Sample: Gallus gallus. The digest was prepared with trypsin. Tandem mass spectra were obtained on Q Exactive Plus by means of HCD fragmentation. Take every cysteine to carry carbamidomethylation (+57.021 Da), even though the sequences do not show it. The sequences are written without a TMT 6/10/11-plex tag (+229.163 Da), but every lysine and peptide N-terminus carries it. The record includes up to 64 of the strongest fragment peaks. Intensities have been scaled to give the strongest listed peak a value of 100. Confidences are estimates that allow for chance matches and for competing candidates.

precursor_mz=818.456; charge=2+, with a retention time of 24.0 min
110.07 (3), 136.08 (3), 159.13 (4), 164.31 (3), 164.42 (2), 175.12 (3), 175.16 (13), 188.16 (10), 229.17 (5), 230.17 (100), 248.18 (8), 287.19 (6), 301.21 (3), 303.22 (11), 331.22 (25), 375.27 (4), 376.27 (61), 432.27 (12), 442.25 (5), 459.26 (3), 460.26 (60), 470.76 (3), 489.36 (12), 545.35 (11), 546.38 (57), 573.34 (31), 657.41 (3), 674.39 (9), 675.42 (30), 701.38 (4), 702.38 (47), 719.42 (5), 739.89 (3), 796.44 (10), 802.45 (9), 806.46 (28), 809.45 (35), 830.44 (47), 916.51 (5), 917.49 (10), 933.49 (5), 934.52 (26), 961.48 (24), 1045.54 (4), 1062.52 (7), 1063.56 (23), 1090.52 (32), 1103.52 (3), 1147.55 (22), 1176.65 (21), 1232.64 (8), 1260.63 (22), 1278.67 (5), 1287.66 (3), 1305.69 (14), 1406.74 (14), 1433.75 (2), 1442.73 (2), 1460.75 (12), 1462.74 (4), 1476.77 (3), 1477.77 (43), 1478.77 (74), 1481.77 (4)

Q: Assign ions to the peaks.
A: {"y1 +K": 376.27, "y2 +L": 489.36, "y3 +G": 546.38, "y4 +E": 675.42, "y5 +M": 806.46, "y6 +Q": 934.52, "y7 +E": 1063.56, "y8 +L": 1176.65, "y9 +E": 1305.69, "b1 +T": 331.22, "b2 +E": 460.26, "b3 +L": 573.34, "b4 +E": 702.38, "b5 +Q": 830.44, "b6 +M": 961.48, "b7 +E": 1090.52, "b8 +G": 1147.55, "b9 +L": 1260.63, "y4-H2O": 657.41, "y6-H2O": 916.51, "y6-NH3": 917.49, "y7-H2O": 1045.54, "b2-H2O": 442.25, "a1": 303.22, "a2": 432.27, "a3": 545.35, "a4": 674.39, "a5": 802.45, "a6": 933.49, "a9": 1232.64, "p-H2O^2": 809.45, "whole tag": 230.17}

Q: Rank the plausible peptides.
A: TELEQMEGLK
Match probability: 0.99

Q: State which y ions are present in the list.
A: y1, y2, y3, y4, y5, y6, y7, y8 and y9.

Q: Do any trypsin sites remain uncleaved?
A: None.

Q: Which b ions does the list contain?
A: b1, b2, b3, b4, b5, b6, b7, b8 and b9.

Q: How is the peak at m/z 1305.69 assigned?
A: The m/z 1305.69 peak is y9, meaning the last 9 residues (ELEQMEGLK), charge 1+.